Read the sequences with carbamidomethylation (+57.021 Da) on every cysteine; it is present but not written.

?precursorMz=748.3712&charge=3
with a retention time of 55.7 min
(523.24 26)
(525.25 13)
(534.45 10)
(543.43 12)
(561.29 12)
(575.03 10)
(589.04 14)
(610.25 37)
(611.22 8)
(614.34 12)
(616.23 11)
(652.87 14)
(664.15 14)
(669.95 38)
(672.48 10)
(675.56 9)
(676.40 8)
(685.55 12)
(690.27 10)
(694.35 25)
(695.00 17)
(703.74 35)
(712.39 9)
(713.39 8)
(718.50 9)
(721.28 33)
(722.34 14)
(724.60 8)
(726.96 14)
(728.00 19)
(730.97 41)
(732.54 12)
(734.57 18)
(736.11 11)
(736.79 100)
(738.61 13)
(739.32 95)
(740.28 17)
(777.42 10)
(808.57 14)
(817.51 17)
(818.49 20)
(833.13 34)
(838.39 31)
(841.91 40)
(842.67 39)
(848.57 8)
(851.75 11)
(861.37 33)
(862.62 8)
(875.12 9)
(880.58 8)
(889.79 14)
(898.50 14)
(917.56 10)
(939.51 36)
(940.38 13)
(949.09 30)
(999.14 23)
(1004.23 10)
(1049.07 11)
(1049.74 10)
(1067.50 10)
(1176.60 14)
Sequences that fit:
1. FAQTLEKVCVQTVESGAM(+15.99)TK (99%)
Backbone bonds with an ion: 12 of 19
Organism: Mus musculus
Order taken from the database: F1-Q3, C9-V10, G16-K20
Explained peaks: 523.24 y5, 610.25 y6, 739.32 y7, 838.39 y8, 939.51 y9, 1067.50 y10, 534.45 y10^2, 777.42 y14^2, 841.91 y15^2, 898.50 y16^2, 949.09 y17^2, 561.29 b5, 690.27 b6, 818.49 b7, 917.56 b8, 1176.60 b10, 589.04 b10^2, 652.87 b11^2, 703.74 b12^2, 817.51 b14^2, 861.37 b15^2, 611.22 y6 iso1, 740.28 y7 iso1, 940.38 y9 iso1

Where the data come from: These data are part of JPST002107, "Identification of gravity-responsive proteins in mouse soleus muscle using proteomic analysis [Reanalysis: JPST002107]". Species: Mus musculus. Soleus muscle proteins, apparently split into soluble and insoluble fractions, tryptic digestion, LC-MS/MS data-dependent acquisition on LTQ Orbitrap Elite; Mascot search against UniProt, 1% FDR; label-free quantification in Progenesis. Cleaved with trypsin. Run on LTQ Orbitrap Elite, fragmented with CID. Fragments were measured at unit resolution, so match them within 0.5 m/z.